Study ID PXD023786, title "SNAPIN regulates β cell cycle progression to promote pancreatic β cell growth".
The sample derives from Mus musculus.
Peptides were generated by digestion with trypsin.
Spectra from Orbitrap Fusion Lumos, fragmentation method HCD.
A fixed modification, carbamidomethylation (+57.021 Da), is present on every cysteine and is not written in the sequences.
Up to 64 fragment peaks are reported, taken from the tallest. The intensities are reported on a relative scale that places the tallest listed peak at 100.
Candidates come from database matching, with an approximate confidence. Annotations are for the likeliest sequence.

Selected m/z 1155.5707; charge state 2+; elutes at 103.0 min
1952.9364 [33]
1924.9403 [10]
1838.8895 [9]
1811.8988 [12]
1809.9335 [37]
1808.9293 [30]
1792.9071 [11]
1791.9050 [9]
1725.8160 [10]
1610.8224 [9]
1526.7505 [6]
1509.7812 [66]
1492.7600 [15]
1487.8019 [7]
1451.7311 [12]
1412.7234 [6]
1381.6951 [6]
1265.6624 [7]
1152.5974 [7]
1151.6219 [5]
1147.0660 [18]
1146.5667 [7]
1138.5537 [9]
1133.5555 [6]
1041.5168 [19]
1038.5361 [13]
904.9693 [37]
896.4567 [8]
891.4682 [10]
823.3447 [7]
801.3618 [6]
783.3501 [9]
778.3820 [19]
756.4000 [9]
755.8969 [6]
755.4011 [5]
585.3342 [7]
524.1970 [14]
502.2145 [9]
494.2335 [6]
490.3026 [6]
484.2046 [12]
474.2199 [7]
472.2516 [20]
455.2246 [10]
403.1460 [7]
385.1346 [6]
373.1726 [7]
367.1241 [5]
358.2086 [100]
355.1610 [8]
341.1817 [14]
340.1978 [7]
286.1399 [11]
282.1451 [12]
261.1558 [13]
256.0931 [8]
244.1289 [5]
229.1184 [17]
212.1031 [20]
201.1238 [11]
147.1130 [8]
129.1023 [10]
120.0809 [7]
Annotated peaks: no assignments
Likeliest peptide: not identified